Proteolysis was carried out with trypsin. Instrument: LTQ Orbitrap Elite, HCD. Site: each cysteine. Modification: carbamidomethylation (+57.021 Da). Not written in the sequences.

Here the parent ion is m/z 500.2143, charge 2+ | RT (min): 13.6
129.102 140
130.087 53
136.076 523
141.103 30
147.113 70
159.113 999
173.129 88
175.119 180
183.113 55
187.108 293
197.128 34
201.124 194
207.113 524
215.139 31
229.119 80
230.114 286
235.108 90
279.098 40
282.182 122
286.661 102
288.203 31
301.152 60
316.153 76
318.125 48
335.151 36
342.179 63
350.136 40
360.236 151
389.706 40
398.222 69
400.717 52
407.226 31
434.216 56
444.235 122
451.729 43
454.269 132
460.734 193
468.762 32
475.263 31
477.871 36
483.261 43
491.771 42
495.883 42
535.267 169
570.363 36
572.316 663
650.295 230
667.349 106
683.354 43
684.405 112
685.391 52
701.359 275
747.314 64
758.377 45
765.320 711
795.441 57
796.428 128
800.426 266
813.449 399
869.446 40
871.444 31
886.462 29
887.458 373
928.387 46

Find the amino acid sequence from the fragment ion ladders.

The precursor has m/z 500.2143 and charge 2+, which gives a neutral mass of 998.414 Da.

Start at 19.018 (water plus a proton) and follow the y series from the C-terminus:
y1 175.119: +156.101 = R
y2 335.151: +160.032 = C(+57.02)
y3 434.216: +99.065 = V
y4 535.267: +101.051 = T
y5 650.295: +115.028 = D
y6 765.320: +115.025 = D
y7 928.387: +163.067 = Y
From: last y ion; to: whole peptide (MH+); difference: 71.03 = A

With a proton (1.007) as the starting point, the b ladder from the N-terminus reads:
b2 235.108: +234.101 = a gap (could be A + Y, or F + S, or H + P, in either order)
b3 350.136: +115.028 = D

The spectrum is assigned to AYDDTVCR, calculated mass 998.413 Da.

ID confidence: 99%
Matched peaks:
136.08,imm. Y
175.12,y1
207.11,a2
235.11,b2
316.15,int DTV
318.13,y2-NH3
335.15,y2
350.14,b3
434.22,y3
535.27,y4
650.30,y5
747.31,y6-H2O
765.32,y6
928.39,y7